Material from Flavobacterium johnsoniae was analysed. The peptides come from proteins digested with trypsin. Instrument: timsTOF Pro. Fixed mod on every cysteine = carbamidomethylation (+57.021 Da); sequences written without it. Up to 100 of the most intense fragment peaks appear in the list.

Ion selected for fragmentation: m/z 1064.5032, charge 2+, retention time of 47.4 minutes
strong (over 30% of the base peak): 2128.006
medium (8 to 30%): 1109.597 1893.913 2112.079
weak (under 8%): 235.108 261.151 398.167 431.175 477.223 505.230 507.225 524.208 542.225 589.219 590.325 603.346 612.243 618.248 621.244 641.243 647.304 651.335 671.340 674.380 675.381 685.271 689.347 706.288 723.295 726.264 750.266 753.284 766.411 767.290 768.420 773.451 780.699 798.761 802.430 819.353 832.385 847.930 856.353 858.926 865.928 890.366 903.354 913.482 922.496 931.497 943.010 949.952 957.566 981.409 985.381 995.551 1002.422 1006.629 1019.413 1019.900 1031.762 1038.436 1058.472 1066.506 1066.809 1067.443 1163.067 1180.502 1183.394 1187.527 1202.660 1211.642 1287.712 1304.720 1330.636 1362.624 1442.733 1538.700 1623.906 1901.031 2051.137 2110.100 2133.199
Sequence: AYYGSDNFTPVFYLNGATK - 90%
PTMs: none; Formula: C100H138N22O30; Calculated mass: 2126.9949 Da; Matched intensity: 55%; From protein: TonB-linked outer membrane protein, SusC/RagA family (SAMN05444388_101374, A0A1M5GE35); Position in protein: 481-499; Organism: Flavobacterium johnsoniae; Neutral mass: 2126.992 Da; Specificity: one end was not made by the enzyme
Fragment assignments:
mz,ion
2128.006,precursor
1109.597,y10
1893.913,y17
766.411,y7
1019.413,b9
603.346,y6
913.482,y8
542.225,b5
1362.624,b12
753.284,b7-H2O
865.928,y16++
398.167,b3
524.208,b5-H2O
235.108,b2